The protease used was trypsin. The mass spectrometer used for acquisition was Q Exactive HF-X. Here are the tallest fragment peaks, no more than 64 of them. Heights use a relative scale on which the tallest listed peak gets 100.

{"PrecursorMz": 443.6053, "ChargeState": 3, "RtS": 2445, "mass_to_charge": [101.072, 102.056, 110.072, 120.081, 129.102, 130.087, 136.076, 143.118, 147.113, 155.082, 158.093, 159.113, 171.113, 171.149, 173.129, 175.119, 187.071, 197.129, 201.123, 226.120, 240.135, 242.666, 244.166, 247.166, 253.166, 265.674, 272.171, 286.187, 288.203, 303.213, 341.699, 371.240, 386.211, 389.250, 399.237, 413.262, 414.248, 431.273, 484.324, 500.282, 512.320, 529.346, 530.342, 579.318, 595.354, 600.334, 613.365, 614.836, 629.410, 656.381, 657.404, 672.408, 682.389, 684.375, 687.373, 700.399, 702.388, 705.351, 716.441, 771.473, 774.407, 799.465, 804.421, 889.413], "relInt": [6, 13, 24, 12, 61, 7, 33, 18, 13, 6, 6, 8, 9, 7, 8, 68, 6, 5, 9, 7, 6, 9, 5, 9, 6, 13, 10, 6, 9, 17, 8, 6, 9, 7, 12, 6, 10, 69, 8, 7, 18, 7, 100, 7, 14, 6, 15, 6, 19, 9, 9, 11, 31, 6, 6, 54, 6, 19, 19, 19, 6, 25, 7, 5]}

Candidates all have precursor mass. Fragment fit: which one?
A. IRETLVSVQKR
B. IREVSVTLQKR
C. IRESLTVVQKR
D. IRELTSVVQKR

D

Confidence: 99%
Peak identities:
mz,ion
175.119,y1+ +R
303.213,y2+ +K
431.273,y3+ +Q
530.342,y4+ +V
265.674,y4++
629.410,y5+ +V
716.441,y6+ +S
399.237,b3+ +IRE
512.320,b4+ +L
613.365,b5+ +T
700.399,b6+ +S
799.465,b7+ +V
158.093,y1-NH3+
286.187,y2-NH3+
413.262,y3-H2O+
414.248,y3-NH3+
253.166,b2-NH3+
595.354,b5-H2O+
682.389,b6-H2O+
341.699,b6-H2O++
371.240,a3+
484.324,a4+
672.408,a6+
771.473,a7+
500.282,internal RELT
101.072,immonium Q
102.056,immonium E